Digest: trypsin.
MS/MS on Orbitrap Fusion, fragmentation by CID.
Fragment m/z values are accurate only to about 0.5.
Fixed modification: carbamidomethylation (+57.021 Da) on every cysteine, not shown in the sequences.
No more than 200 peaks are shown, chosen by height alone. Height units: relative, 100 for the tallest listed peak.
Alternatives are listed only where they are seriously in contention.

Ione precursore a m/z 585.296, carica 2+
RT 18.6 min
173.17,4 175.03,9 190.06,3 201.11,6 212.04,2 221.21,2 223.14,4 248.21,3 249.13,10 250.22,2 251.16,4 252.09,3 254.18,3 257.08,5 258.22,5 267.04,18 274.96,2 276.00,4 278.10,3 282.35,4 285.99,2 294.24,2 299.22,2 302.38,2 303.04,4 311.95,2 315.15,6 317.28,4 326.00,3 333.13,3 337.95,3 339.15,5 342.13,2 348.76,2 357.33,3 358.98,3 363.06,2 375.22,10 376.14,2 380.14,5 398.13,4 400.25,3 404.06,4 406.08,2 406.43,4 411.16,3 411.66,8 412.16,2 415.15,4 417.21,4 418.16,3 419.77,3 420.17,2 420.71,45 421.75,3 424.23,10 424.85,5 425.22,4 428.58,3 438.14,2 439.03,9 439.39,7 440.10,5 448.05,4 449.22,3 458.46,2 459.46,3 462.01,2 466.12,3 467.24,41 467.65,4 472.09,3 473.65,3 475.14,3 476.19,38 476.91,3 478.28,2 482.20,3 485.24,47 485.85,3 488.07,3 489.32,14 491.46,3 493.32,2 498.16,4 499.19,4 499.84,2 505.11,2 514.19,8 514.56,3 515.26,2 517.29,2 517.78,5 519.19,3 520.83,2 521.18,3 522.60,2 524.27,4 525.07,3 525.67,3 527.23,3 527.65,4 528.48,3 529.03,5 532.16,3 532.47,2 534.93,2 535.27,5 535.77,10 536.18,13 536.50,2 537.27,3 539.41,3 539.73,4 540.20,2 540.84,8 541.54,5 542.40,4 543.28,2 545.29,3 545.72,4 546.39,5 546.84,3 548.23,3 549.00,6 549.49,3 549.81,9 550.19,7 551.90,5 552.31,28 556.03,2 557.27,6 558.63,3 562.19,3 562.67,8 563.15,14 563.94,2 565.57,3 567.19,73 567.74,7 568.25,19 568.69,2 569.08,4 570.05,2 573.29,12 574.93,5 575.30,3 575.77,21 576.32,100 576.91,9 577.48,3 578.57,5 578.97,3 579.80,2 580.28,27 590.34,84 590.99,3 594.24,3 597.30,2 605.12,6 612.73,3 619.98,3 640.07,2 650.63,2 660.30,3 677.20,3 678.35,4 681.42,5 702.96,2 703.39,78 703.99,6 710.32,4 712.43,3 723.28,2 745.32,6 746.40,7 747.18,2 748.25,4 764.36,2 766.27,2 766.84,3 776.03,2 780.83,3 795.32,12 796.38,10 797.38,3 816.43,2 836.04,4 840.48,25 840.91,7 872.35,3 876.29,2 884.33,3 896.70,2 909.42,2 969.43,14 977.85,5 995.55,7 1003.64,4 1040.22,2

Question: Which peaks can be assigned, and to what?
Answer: 175.03 [y1], 375.22 [y3], 489.32 [y4], 590.34 [y5], 703.39 [y6], 840.48 [y7], 420.71 [y7++], 969.43 [y8], 485.24 [y8++], 549.81 [y9++], 201.11 [b2], 467.24 [b4], 580.28 [b5], 681.42 [b6], 795.32 [b7], 995.55 [b9], 573.29 [y5-NH3], 552.31 [a5], 576.32 [p-H2O++], 376.14 [y3 isotope]

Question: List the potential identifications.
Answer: AEEHLTNTVR
Assignment confidence: 99%

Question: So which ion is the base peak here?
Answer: That's p-H2O++ at m/z 576.32, in other words the whole peptide after loss of water.

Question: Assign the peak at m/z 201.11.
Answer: m/z 201.11 is assigned as b2, that is, the first 2 residues (AE), charge 1+.

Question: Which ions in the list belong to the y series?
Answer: y1, y3, y4, y5, y6, y7, y8 and y9.